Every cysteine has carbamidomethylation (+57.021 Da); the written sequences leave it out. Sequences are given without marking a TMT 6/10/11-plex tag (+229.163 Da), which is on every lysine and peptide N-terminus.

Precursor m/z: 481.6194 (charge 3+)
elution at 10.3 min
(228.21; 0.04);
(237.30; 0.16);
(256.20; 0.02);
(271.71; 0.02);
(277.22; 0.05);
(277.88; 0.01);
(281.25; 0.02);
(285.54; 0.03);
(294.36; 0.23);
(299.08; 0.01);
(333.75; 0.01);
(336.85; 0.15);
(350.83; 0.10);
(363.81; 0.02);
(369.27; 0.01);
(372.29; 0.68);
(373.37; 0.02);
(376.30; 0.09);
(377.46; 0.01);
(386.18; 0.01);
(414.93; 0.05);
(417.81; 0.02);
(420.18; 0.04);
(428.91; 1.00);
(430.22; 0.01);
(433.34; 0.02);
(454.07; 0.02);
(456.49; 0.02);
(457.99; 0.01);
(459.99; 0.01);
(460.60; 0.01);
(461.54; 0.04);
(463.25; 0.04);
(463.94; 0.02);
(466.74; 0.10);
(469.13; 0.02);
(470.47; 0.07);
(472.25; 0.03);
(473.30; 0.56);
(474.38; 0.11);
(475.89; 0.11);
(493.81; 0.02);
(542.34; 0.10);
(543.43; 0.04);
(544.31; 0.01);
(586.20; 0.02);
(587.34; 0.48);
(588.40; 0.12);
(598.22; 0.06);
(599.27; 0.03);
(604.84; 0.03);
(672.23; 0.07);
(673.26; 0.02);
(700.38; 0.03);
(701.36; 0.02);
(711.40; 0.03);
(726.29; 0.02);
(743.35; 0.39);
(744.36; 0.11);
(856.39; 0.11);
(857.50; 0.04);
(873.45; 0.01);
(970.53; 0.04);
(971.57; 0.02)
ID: DQNLRNPK (confidence 75%) or anything else (confidence 25%)
Explained peaks: [(237.30, "y2²⁺ or b2²⁺"), (294.36, "y3²⁺ or b3²⁺"), (350.83, "b4²⁺"), (372.29, "y4²⁺"), (376.30, "y1"), (377.46, "y1+i"), (428.91, "y5²⁺ or b5²⁺"), (473.30, "y2 or b2"), (475.89, "p-H2O³⁺"), (587.34, "y3 or b3"), (700.38, "b4"), (701.36, "b4+i"), (743.35, "y4"), (744.36, "y4+i"), (856.39, "b5 or y5")]

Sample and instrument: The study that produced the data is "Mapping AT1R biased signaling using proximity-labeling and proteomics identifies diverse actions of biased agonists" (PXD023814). Sample organism: Homo sapiens. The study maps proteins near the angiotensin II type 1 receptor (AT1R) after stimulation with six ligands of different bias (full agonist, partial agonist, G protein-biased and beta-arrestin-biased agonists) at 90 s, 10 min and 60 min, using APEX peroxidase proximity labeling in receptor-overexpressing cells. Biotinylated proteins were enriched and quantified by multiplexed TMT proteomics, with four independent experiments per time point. The sample: material: cells (streptavidin-enriched proximity-labeled proteins); genotype: doxycycline-inducible AT1R-APEX overexpression; extract: biotin-streptavidin enrichment; method: TMT multiplexed labeling, Orbitrap. Proteins were digested with trypsin. MS2 fragmentation method: CID. Fragments were measured at unit resolution, so match them within 0.5 m/z.